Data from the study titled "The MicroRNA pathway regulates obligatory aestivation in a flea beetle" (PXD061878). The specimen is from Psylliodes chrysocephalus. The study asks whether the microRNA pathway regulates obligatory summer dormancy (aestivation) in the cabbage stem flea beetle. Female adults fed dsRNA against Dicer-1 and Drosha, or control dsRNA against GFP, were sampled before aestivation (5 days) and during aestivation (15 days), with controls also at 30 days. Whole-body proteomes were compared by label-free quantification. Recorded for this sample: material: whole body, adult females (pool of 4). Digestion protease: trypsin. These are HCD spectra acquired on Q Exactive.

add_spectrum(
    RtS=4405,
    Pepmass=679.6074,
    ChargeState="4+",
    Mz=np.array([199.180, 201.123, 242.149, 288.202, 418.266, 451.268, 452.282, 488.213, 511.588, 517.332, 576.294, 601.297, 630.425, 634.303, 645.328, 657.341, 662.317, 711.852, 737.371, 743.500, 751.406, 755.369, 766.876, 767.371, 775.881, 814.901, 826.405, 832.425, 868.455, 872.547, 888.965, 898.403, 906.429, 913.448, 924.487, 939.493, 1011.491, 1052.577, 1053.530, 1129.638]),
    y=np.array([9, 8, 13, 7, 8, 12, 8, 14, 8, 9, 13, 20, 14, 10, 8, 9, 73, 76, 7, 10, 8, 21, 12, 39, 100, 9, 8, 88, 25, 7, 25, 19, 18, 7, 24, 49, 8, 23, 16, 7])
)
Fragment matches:
288.202: y2 +IR
451.268: y3 +Y
751.406: y6 +SNV
576.294: y9++ +RED
662.317: y11++ +GD
711.852: y12++ +V
775.881: y13++ +Q
832.425: y14++ +L
888.965: y15++ +I
924.487: y16++ +A
601.297: b5
755.369: b7 +PG
868.455: b8 +L
939.493: b9 +A
1052.577: b10 +I
766.876: y13-H2O++
767.371: y13-NH3++
242.149: int(LQ)
488.213: int(PNFE)
Leading candidate: LPNFEPGLAILQVGDREDSNVYIR (0.98)
Modifications: none | Bonds covered: 12 of 23 | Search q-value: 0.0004 | Protein match: C-1-tetrahydrofolate synthase, cytoplasmic (PSYICH_LOCUS15104, A0A9P0GLG2) | Location: 62-85 | Species: Psylliodes chrysocephalus | Precursor neutral mass: 2714.400 Da